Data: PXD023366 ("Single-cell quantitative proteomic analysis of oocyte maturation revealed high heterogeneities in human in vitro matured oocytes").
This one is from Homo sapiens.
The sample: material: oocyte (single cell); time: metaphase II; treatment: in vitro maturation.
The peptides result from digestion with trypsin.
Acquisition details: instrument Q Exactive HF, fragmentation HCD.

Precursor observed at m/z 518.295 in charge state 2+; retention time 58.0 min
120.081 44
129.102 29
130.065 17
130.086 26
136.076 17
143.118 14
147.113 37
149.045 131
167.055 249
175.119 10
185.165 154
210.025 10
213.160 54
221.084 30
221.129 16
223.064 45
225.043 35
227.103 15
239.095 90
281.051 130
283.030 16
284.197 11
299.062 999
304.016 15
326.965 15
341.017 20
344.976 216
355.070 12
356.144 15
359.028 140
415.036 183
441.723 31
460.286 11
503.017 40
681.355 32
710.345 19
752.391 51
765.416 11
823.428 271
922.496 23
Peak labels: none
Peptide call: unidentified